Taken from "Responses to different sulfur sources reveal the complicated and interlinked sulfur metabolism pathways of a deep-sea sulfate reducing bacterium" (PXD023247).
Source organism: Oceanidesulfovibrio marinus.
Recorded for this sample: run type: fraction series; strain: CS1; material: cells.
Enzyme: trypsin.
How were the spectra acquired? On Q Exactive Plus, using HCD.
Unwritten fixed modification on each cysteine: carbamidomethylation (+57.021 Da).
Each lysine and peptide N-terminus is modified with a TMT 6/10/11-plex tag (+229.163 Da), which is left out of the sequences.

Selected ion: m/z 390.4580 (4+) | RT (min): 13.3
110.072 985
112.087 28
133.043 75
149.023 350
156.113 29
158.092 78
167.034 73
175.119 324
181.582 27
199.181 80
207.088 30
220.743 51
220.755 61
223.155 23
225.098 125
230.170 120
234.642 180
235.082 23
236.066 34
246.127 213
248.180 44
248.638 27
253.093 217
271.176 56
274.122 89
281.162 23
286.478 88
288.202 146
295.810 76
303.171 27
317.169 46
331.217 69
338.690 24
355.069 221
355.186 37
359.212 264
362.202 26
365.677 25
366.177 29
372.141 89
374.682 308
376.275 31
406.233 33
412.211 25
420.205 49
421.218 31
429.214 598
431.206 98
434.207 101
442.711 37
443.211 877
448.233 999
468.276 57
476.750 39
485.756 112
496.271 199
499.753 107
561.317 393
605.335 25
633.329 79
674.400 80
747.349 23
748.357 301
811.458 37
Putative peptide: EHHDHLICIR
How sure: confident
Modifications: only the fixed ones
Theoretical neutral mass: 1557.8037 Da
Share of listed intensity explained: 74%
Backbone bonds with an ion: 9 of 9
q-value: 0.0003
Protein match: Ferric uptake regulation protein (DQK91_17445, A0A6P1ZFY4)
Species: Oceanidesulfovibrio marinus
Identified fragments: 110.072 (immonium H), 112.087 (immonium R-NH3), 133.043 (immonium C(cam)), 158.092 (y1-NH3), 175.119 (y1), 225.098 (HD-CO internal), 230.170 (whole tag), 246.127 (IC-CO internal), 248.638 (b2++), 253.093 (HD internal), 271.176 (y2-NH3), 274.122 (IC internal), 281.162 (y4++), 288.202 (y2), 295.810 (b5+++), 317.169 (b3++), 331.217 (a1), 355.186 (y8+++), 359.212 (b1), 365.677 (b4-H2O++), 366.177 (DHL internal), 374.682 (b4++), 406.233 (y6++), 431.206 (y3-NH3), 434.207 (b5-H2O++), 443.211 (b5++), 448.233 (y3), 468.276 (a2), 496.271 (b2), 499.753 (b6++), 561.317 (y4), 605.335 (a3), 633.329 (b3), 674.400 (y5), 748.357 (b4), 811.458 (y6)